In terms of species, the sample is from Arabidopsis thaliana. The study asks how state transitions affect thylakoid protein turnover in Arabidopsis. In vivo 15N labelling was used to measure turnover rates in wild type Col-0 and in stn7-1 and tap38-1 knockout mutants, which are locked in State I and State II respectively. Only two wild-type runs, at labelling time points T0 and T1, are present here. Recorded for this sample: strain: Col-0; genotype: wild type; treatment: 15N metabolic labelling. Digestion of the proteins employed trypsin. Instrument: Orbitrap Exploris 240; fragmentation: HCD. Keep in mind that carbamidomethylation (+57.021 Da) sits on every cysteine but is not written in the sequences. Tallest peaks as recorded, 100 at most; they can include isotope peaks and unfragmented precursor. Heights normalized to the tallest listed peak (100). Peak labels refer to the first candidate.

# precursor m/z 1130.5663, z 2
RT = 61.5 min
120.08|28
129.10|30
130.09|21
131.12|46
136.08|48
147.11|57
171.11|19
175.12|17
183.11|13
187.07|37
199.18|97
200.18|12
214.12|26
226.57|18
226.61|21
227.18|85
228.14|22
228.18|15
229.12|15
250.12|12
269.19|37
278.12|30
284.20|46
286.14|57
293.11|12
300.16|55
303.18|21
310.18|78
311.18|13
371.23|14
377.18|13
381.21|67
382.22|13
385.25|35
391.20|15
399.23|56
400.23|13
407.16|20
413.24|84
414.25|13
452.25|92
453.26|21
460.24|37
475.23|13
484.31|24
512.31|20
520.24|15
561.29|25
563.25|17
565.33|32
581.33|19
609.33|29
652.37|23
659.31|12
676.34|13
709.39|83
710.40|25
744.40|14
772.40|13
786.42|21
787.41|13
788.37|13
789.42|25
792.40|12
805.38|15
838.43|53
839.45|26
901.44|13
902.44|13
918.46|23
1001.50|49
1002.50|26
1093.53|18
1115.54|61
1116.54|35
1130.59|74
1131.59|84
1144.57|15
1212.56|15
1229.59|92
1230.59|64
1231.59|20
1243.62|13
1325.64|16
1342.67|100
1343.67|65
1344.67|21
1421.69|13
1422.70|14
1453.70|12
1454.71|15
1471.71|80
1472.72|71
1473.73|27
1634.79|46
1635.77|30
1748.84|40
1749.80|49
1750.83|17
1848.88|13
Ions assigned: 147.11 y1 +K; 310.18 y2 +Y; 381.21 y3 +A; 452.25 y4 +A; 565.33 y5 +I; 652.37 y6 +S; 709.39 y7 +G; 838.43 y8 +E; 1001.50 y9 +Y; 1115.54 y10 +N; 1229.59 y11 +N; 1342.67 y12 +L; 1471.71 y13 +E; 1634.79 y14 +Y; 227.18 b2 +LL; 284.20 b3 +G; 413.24 b4 +E; 512.31 b5 +V; 789.42 b7 +NY; 918.46 b8 +E; 1422.70 b12; 129.10 y1-18; 130.09 y1-17; 1212.56 y11-17; 1325.64 y12-17; 1453.70 y13-18; 609.33 b6-17; 772.40 b7-17; 199.18 a2; 385.25 a4; 484.31 a5; 171.11 internal-LG; 187.07 internal-GE; 214.12 internal-VN; 228.14 internal-LN; 229.12 internal-EV; 250.12 internal-NY-28; 278.12 internal-NY; 286.14 internal-GEV; 293.11 internal-YE; 300.16 internal-LGE; 377.18 internal-VNY; 399.23 internal-LGEV; 407.16 internal-NYE; 520.24 internal-NYEL; 136.08 Y immonium; 200.18 a2 13C; 228.18 b2 13C; 311.18 y2 13C; 382.22 y3 13C; 400.23 internal-LGEV 13C; 414.25 b4 13C; 453.26 y4 13C; 1002.50 y9 13C; 1116.54 y10 13C; 1230.59 y11 13C; 1231.59 y11 13C2; 1343.67 y12 13C; 1344.67 y12 13C2; 1454.71 y13-18 13C; 1472.72 y13 13C; 1473.73 y13 13C2
Putative peptide: LLGEVNYELNNYEGSIAAYK
ID confidence: 0.99
Chemical formula: C102H154N24O34
Calculated monoisotopic mass: 2259.1059 Da
Mass error: +5.4 ppm
Explained intensity: 73%
Backbone bonds with an ion: 18 of 19
Order not shown by the fragments: none